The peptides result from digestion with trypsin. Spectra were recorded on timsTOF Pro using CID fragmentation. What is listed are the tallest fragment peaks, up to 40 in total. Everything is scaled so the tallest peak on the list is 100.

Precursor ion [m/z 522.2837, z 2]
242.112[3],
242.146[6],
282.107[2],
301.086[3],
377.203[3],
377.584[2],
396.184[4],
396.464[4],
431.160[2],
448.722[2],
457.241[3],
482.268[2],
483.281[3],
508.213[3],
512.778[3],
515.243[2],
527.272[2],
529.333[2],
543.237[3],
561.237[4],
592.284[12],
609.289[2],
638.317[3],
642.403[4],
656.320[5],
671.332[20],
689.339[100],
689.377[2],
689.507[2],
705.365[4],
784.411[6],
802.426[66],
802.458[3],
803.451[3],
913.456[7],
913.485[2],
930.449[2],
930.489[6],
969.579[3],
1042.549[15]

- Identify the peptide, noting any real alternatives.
  IQLPTNTEK
Certainty: 0.99

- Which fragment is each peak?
  377.203: y3 +TEK
592.284: y5 +TN
689.339: y6 +P
802.426: y7 +L
930.489: y8 +Q
242.146: b2 +IQ
671.332: y6-H2O
784.411: y7-H2O
913.456: y8-NH3
457.241: y8-NH3(2+)
543.237: internal PTNTE

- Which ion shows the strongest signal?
  The identity of the m/z 689.339 peak is y6: the last 6 residues (PTNTEK), charge 1+.

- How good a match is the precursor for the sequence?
  The expected m/z is 522.2902, making the error -12.5 ppm.